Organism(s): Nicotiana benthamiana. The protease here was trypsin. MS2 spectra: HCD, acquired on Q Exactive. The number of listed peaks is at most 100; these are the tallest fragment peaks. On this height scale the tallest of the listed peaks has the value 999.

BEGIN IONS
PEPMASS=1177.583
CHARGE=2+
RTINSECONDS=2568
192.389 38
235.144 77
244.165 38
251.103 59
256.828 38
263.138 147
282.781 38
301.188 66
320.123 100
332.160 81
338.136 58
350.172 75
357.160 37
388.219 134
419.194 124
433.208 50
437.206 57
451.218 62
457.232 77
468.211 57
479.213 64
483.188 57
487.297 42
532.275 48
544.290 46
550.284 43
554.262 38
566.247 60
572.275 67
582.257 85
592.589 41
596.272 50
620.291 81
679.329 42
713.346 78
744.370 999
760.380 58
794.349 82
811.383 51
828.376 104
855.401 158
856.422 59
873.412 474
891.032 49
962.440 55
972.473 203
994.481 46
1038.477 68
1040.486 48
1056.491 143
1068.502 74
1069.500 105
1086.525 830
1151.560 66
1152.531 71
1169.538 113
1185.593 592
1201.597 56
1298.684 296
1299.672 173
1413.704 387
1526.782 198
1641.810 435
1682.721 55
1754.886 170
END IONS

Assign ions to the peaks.
244.17 = y2 +PK, 301.19 = y3 +G, 388.22 = y4 +S, 744.37 = y7 +PC[Carbamidomethyl]V, 873.41 = y8 +E, 972.47 = y9 +V, 1086.53 = y10 +N, 1185.59 = y11 +V, 1298.68 = y12 +L, 1413.70 = y13 +D, 1526.78 = y14 +L, 1641.81 = y15 +D, 1754.89 = y16 +L, 263.14 = b2 +VY, 350.17 = b3 +S, 437.21 = b4 +S, 713.35 = b6 +YL, 828.38 = b7 +D, 1056.49 = b9 +LD, 855.40 = y8-H2O, 1068.50 = y10-H2O, 1069.50 = y10-NH3, 994.48 = y18-NH3²⁺, 332.16 = b3-H2O, 419.19 = b4-H2O, 582.26 = b5-H2O, 1038.48 = b9-H2O, 1151.56 = b10-H2O, 235.14 = a2, 251.10 = int YS, 320.12 = int YSS-H2O, 338.14 = int YSS, 357.16 = int PC[Carbamidomethyl]V, 451.22 = int SSYL, 457.23 = int LDLD, 479.21 = int SYLD

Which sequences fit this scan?
VYSSYLDLDLVNVEPC[Carbamidomethyl]VSGPK (prob. 99%)

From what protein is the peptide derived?
Aconitate hydratase (LOC104221546, A0A1U7W132, Nicotiana sylvestris), residues 456 to 476 (other genes whose proteins hold it: 1).

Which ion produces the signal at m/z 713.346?
The identity of the m/z 713.346 peak is b6: the first 6 residues (VYSSYL), charge 1+.

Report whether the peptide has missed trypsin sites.
None.

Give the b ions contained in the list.
b2, b3, b4, b6, b7 and b9.